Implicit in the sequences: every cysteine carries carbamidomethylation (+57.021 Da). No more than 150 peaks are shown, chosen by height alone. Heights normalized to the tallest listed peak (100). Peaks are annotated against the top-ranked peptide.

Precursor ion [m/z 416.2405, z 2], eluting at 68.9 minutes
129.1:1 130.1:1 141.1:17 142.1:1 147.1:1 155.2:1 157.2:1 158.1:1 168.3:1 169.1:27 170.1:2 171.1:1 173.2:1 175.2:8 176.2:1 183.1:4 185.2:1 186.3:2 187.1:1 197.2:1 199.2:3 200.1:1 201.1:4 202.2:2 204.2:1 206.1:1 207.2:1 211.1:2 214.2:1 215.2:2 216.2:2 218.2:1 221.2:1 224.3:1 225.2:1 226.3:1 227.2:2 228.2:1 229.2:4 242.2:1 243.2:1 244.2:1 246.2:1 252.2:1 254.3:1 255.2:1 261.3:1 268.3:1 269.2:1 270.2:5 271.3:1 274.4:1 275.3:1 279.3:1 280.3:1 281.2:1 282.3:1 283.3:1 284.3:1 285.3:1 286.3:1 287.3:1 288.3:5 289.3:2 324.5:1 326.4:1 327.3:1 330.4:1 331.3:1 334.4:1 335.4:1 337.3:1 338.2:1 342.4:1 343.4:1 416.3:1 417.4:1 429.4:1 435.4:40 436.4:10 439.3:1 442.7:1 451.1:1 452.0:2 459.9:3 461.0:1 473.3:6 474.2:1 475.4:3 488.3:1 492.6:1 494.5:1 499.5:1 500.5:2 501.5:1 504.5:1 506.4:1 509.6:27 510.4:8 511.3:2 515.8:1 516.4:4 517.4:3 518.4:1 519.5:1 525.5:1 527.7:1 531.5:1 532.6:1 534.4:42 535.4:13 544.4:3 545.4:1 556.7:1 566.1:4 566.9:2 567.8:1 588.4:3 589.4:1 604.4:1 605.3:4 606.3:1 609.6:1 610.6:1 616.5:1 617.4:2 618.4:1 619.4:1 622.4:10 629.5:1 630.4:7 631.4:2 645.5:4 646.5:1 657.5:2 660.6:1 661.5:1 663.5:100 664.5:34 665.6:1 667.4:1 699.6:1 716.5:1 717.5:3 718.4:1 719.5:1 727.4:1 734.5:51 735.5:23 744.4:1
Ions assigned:
  141.1 a2
  169.1 b2
  175.2 y1
  288.3 y2
  435.4 y3
  436.4 y3 iso1
  534.4 y4
  535.4 y4 iso1
  544.4 b5
  545.4 b5 iso1
  645.5 y5-H2O
  646.5 y5-H2O iso1
  657.5 b6
  663.5 y5
  664.5 y5 iso1
  717.5 y6-NH3
  718.4 y6-NH3 iso1
  734.5 y6
  735.5 y6 iso1
Shortlist: {"PAEVFLR": 0.99}
Mods: none | Chemical formula: C39H62N10O10 | Mass error: +1.7 ppm | Matched intensity: 64% | Backbone bonds with an ion: 6 of 6

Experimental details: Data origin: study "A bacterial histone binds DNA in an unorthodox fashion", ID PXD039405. Sample conditions: organism: Bdellovibrio bacteriovorus; material: cells; extract: sucrose gradient top fraction (soluble cytosolic proteins); method: LTQ Orbitrap Velos, CID, 120 min stepped gradient. Peptides were generated by digestion with trypsin. The technique used to fragment the peptides was CID. Expect fragment mass errors of up to 0.5 m/z.